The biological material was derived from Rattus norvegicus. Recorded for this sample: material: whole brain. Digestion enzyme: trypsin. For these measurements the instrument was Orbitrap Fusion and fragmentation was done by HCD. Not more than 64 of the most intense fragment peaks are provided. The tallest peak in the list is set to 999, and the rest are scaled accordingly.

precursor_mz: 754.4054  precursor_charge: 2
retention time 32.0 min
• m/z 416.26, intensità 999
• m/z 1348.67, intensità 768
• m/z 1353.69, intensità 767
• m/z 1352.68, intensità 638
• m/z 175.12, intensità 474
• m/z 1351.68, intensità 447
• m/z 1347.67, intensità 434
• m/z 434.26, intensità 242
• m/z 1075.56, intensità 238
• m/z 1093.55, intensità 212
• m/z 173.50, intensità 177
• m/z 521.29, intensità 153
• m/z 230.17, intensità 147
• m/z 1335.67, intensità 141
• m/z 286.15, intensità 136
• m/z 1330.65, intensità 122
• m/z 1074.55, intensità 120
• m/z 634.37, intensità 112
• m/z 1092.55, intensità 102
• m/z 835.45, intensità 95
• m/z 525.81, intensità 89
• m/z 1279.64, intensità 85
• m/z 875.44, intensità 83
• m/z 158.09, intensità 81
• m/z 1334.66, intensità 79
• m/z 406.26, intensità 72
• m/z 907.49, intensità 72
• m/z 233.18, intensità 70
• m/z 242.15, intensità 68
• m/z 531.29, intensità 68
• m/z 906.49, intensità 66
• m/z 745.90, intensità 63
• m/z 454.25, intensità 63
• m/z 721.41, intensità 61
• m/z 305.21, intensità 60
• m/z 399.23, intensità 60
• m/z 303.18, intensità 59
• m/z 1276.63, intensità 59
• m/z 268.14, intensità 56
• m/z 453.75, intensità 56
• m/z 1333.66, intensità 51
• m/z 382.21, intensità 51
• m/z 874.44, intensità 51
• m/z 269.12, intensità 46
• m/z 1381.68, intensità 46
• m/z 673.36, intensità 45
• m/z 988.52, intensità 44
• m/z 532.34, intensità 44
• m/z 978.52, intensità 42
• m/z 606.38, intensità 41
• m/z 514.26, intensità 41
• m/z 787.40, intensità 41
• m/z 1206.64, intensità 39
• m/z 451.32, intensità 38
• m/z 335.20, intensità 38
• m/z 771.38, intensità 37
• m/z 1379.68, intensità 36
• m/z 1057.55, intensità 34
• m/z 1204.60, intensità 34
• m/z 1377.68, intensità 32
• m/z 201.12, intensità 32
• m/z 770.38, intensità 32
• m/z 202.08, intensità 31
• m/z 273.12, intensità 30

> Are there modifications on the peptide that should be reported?
Yes: a TMTpro tag on the N-terminus.

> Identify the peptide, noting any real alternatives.
[TMTpro]-ESLSNAADLQR
Match probability: 99%

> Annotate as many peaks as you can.
158.09 y1-NH3; 175.12 y1; 273.12 int(SNA); 286.15 y2-NH3; 303.18 y2; 305.21 tag ion; 399.23 y3-NH3; 406.26 a1; 416.26 y3; 434.26 b1; 514.26 y4-NH3; 521.29 b2; 531.29 y4; 606.38 a3; 634.37 b3; 673.36 y6; 721.41 b4; 770.38 y7-NH3; 787.40 y7; 835.45 b5; 874.44 y8; 906.49 b6; 907.49 b6 isotope; 1074.55 y10; 1092.55 b8